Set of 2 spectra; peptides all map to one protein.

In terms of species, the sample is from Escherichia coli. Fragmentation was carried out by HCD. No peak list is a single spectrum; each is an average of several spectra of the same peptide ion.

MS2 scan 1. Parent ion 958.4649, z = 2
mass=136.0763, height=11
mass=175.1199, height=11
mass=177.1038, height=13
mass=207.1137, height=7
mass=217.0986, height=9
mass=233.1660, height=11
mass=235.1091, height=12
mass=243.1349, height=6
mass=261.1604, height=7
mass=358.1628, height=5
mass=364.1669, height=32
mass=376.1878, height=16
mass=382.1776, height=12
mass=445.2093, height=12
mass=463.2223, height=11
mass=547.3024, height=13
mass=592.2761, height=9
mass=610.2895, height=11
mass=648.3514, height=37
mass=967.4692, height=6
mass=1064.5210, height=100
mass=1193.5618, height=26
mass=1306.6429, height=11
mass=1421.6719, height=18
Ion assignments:
mz,ion
175.1199,y1 +R
547.3024,y4 +PQF
648.3514,y5 +T
967.4692,y8 +GFD
1064.5210,y9 +P
1193.5618,y10 +E
1306.6429,y11 +I
1421.6719,y12 +D
235.1091,b2 +FS
382.1776,b3 +F
610.2895,b5 +ID
217.0986,b2-H2O
364.1669,b3-H2O
592.2761,b5-H2O
207.1137,a2
233.1660,internal FI-CO
243.1349,internal IE
261.1604,internal FI
358.1628,internal DIE
376.1878,internal FID
463.2223,internal SFID
Peptide matches:
1. FSFIDIEPGFDTPQFR: almost certain

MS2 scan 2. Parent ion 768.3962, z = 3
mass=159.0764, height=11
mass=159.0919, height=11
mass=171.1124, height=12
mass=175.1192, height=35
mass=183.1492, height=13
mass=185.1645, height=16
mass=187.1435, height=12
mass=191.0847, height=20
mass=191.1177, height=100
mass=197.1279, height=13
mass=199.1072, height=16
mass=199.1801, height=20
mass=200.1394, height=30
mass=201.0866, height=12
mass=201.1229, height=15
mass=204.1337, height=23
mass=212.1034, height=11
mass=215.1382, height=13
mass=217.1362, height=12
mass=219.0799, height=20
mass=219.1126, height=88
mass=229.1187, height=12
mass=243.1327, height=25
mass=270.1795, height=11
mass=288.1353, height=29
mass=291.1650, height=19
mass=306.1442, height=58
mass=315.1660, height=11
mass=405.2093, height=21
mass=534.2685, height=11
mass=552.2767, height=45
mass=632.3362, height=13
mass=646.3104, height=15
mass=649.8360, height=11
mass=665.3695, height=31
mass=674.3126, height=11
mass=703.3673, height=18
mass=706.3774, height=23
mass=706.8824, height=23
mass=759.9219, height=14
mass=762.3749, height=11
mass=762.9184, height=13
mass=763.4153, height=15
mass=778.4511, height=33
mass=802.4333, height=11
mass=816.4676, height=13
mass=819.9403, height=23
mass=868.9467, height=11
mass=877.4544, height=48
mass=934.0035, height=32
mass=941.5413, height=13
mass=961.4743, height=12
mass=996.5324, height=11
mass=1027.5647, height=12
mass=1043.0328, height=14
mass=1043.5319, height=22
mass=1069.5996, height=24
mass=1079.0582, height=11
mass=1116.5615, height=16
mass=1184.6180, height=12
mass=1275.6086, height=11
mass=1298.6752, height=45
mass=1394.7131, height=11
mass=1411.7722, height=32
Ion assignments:
mz,ion
204.1337,y2 +GK
291.1650,y3 +S
405.2093,y4 +N
552.2767,y5 +F
665.3695,y6 +I
778.4511,y7 +L
1069.5996,y9 +YK
1184.6180,y10 +D
1298.6752,y11 +N
649.8360,y11^2+
1411.7722,y12 +I
706.3774,y12^2+
762.9184,y13^2+ +I
877.4544,y15^2+ +DN
934.0035,y16^2+ +L
1043.0328,y18^2+ +SM
219.1126,b2 +FA
306.1442,b3 +S
1079.0582,b19^2+
534.2685,y5-H2O
1394.7131,y12-NH3
868.9467,y15-NH3^2+
288.1353,b3-H2O
191.1177,a2
762.3749,parent-H2O^3+
159.0764,internal AS
191.0847,internal SM-CO
201.1229,internal LD-CO
219.0799,internal SM
229.1187,internal LD
706.8824,y12^2+ M+1
763.4153,y13^2+ M+1
1043.5319,y18^2+ M+1
Peptide matches:
1. FASMLDNIINDYKLIFNSGK: almost certain

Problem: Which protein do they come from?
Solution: Type IV methyl-directed restriction enzyme EcoKMcrB subunit (mcrB, P15005).

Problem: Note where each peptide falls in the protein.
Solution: FASMLDNIINDYKLIFNSGK (137-156), FSFIDIEPGFDTPQFR (350-365).

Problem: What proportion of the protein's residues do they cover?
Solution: Residue count: 36 covered of 459 total (8%).